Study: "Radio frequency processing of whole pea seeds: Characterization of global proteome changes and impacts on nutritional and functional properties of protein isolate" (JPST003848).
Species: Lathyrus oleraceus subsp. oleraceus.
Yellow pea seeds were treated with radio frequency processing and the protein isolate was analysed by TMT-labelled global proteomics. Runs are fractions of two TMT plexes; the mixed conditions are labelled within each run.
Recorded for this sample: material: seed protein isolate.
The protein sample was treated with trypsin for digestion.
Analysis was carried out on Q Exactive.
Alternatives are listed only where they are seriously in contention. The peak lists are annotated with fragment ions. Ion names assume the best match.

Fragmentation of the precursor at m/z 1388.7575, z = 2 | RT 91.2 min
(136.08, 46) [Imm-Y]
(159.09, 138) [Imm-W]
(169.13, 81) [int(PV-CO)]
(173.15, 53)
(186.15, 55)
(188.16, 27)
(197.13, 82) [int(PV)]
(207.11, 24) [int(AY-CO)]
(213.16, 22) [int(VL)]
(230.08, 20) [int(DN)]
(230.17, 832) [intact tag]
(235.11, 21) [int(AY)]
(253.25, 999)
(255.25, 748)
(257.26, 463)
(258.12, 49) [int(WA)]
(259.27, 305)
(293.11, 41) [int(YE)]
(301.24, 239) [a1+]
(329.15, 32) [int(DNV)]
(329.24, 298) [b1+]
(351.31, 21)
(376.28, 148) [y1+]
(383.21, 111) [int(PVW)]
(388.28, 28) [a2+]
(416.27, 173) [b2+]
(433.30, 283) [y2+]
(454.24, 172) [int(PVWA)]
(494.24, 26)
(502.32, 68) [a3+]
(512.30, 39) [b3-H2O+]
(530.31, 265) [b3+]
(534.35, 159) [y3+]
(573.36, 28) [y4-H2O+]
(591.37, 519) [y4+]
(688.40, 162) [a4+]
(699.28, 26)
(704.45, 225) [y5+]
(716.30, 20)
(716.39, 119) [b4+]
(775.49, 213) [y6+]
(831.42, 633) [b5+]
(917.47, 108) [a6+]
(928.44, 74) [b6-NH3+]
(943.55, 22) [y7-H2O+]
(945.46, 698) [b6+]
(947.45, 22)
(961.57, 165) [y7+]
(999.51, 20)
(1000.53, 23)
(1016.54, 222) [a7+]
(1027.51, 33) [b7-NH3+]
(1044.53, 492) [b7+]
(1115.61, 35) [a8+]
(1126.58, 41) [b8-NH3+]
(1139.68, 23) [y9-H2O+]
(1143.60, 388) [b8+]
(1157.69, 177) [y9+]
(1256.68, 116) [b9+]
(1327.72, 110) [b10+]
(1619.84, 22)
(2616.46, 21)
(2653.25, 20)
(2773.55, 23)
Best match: (tmt)-VSNWDNVVLAYEPVWAIGTGK(tmt)
How sure: 99%
Modified residues: a TMT 6/10/11-plex tag on the N-terminus and a TMT 6/10/11-plex tag on K21 | Molecular formula: C124[13C]8H200N28[15N]2O35 | Error: +0.1 ppm | Bond coverage: 18 of 20 | Protein: Triose-phosphate isomerase (KIW84_057850, A0A9D5ANH2) | Residues: 155-175 | Taxon: Pisum sativum | Order taken from the database: Y11-E12, P13-V14